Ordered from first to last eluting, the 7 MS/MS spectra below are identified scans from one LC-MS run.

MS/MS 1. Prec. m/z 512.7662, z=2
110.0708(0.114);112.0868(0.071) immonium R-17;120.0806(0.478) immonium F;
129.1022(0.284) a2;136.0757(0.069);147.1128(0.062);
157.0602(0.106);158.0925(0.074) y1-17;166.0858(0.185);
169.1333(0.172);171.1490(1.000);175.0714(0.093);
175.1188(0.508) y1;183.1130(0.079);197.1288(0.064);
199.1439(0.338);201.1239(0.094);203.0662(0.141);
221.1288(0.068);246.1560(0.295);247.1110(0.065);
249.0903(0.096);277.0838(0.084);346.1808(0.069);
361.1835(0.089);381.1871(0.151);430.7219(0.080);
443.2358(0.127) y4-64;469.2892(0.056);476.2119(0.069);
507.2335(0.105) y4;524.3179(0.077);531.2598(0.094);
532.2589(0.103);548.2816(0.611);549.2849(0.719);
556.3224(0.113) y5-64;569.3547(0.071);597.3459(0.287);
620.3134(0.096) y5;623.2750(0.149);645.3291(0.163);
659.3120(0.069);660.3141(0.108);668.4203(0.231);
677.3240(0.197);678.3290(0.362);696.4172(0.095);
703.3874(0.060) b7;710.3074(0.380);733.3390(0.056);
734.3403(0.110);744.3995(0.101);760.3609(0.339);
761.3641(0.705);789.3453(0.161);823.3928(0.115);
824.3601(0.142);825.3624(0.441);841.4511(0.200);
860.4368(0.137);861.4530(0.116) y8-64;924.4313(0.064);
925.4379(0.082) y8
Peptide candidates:
  VGTFIQGM(+15.99)R - very likely
Apparently also in the isolation window: RIAAGAGVPVQEVNR, 3+, precursor 512.96. Ions: b5 469.2892, b7 597.3459, y5 645.3291, b8 696.4172, y6 744.3995, y7 841.4511

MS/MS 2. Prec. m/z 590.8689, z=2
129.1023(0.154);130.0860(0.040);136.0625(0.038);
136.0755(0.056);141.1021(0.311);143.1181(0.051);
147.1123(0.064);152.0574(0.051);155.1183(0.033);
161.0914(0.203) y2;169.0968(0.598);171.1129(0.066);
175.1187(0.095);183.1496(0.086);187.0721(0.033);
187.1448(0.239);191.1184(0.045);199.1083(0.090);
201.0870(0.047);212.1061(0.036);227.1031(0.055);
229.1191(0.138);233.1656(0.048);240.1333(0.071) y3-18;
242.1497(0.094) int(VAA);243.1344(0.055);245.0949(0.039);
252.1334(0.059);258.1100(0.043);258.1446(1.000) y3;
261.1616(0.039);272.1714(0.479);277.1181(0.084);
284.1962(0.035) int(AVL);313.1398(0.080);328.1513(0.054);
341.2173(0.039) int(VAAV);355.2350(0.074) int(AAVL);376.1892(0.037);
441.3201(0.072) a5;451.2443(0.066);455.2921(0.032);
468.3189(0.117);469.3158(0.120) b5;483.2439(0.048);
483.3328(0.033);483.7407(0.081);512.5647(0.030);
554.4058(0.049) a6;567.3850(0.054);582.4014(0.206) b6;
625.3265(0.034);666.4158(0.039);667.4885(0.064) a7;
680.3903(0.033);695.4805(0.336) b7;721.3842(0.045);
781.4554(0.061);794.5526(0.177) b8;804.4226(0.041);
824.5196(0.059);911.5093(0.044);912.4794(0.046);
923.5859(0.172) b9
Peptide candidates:
  KVAAVLLVEPAA - near certain

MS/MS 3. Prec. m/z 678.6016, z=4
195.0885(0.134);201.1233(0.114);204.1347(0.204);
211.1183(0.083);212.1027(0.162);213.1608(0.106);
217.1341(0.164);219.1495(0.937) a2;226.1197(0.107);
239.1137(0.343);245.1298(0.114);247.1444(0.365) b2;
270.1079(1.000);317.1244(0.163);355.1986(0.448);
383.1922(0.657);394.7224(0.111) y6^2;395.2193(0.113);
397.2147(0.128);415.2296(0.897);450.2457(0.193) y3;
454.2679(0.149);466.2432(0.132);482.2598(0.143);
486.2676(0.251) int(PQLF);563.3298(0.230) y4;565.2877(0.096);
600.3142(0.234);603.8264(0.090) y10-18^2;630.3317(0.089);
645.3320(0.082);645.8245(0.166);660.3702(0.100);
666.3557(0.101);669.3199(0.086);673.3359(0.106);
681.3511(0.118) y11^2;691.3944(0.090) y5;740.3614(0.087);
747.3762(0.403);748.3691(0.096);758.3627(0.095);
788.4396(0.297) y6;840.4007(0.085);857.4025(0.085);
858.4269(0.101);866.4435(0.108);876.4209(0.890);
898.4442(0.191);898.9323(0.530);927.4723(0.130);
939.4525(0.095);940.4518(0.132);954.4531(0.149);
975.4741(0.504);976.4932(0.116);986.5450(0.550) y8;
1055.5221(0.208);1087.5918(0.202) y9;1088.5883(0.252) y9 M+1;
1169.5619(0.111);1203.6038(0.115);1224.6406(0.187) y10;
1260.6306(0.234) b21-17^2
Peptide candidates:
  FVFPNNQNIYLHHTPTPQLFQR - very likely

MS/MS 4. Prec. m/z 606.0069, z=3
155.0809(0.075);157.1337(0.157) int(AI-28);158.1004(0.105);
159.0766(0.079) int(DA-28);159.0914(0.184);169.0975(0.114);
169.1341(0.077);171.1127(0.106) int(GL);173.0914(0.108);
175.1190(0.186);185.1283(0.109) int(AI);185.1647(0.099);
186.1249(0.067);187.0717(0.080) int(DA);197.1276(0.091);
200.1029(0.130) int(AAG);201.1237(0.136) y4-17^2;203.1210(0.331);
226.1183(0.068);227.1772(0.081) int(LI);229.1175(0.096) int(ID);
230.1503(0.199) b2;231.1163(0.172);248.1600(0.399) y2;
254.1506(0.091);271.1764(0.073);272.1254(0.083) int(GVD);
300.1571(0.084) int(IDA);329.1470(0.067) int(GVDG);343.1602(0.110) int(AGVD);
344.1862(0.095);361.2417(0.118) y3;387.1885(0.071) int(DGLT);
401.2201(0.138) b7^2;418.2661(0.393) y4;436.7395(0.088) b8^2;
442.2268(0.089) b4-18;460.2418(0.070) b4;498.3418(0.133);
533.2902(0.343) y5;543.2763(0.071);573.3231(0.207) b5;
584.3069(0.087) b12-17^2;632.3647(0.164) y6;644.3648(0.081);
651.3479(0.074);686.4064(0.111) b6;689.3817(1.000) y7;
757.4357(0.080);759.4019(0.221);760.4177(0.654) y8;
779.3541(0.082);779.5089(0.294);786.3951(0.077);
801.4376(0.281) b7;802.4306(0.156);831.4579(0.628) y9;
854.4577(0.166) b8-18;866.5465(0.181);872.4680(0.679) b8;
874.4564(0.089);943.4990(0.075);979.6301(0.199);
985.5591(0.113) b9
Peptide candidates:
  TKTELIDAIAAGVDGLTK - near certain
Apparently also in the isolation window: MVLSPAIPILR, 2+, precursor 605.37. Ions: y1 175.1190, b2 231.1163, y4 498.3418, y7 779.5089, y8 866.5465, y9 979.6301

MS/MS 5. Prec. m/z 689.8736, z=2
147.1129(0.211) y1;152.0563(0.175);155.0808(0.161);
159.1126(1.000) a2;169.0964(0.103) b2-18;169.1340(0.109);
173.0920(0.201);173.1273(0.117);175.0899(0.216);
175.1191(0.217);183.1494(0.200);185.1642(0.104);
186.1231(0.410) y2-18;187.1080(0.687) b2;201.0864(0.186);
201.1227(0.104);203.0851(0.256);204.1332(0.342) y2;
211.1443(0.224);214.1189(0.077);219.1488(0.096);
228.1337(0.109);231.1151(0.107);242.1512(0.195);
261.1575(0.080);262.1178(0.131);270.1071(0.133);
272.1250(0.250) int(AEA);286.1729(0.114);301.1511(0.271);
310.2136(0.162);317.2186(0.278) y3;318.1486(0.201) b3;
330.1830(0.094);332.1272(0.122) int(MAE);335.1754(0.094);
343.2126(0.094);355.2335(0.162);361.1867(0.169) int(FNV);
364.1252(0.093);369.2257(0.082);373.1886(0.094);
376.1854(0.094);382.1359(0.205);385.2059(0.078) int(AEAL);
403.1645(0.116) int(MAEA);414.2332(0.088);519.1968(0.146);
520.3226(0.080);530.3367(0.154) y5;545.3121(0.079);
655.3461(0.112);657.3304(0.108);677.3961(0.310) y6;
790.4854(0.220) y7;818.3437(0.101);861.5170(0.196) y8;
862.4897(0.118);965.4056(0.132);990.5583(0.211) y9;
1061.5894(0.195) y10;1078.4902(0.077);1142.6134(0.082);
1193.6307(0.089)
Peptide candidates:
  SVMAEALFNVLGK - near certain

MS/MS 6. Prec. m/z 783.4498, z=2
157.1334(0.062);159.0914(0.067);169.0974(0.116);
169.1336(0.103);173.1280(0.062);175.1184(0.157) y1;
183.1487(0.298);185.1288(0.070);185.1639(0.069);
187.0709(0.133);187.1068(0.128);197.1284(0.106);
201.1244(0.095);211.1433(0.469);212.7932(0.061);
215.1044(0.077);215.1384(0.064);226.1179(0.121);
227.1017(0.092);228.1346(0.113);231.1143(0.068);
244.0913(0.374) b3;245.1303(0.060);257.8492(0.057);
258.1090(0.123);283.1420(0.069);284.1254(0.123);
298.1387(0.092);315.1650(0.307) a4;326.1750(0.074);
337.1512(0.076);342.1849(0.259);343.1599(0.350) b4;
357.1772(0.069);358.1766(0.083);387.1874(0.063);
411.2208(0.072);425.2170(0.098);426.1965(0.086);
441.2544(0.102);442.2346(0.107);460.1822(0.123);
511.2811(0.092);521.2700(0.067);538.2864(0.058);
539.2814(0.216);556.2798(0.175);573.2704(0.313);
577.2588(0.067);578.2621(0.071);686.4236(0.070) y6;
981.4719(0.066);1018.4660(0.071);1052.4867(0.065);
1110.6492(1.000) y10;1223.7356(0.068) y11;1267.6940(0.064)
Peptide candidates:
  AGDVIPEVVAVVLER - very likely

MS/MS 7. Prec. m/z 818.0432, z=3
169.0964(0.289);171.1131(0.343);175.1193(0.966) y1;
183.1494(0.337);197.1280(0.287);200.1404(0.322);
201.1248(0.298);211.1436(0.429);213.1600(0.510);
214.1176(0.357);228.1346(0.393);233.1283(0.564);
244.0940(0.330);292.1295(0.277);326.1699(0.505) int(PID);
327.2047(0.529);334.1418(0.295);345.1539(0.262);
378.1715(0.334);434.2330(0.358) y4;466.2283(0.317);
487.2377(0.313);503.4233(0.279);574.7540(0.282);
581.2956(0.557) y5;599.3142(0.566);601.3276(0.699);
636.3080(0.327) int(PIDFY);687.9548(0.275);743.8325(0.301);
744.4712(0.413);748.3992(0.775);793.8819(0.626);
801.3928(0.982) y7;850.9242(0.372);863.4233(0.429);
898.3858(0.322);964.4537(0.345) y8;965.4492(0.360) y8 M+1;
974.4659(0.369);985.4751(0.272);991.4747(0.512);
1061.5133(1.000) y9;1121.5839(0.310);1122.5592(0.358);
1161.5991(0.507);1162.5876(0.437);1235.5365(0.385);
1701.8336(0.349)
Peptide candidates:
  TAPIDFYFDFSSPYGYFASTR - very likely

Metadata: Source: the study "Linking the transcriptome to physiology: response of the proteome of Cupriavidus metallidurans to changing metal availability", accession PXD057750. The sample material stems from Cupriavidus metallidurans CH34. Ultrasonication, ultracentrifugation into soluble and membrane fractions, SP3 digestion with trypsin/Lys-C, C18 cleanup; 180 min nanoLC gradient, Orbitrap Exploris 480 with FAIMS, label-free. The peptides come from proteins digested with trypsin. Peptides were fragmented with HCD and the spectra were recorded on Orbitrap Exploris 480.